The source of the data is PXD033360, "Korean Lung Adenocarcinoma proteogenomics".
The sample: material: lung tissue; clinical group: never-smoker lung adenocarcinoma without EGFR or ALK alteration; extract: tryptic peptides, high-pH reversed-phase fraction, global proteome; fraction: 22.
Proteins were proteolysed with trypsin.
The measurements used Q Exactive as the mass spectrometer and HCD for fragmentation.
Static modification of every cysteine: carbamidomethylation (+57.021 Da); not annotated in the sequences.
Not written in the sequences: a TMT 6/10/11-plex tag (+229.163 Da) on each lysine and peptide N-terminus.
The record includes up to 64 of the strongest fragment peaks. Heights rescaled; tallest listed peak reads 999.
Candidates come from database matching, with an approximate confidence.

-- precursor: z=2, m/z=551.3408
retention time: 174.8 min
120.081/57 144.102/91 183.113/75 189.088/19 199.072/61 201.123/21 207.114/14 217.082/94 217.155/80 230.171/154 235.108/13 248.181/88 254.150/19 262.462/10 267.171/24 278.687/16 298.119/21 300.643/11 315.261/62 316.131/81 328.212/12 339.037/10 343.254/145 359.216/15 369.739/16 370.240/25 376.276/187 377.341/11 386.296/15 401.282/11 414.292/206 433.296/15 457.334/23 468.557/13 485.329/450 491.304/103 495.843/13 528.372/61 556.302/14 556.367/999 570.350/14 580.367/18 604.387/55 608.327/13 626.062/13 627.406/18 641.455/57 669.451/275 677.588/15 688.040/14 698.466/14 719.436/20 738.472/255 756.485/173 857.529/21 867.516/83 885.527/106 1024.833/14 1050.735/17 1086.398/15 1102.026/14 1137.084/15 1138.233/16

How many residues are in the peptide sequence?
9 residues long.

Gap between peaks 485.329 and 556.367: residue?
Here the gap is 71.038, a match for alanine (A) with its residue mass of 71.037.

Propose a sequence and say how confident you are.
#1 LAAAISEVV [99%]

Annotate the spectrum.
183.11 → int IS-H2O
189.09 → int SE-CO
199.07 → int SE-H2O
201.12 → int IS
217.08 → int SE
217.16 → y2
230.17 → cleaved tag
315.26 → a1
343.25 → b1
386.30 → a2
414.29 → b2
457.33 → a3
485.33 → b3
528.37 → a4
556.37 → b4
641.46 → a5
669.45 → b5
738.47 → b6-H2O
756.49 → b6
857.53 → a7
867.52 → b7-H2O
885.53 → b7

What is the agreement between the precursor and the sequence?
Calculated m/z 551.3395 implies an error of +2.4 ppm.

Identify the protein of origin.
Calpastatin (CAST, P20810), residues 535 to 543.

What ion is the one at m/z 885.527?
m/z 885.527 is labelled b7, which refers to the first 7 residues (LAAAISE), charge 1+.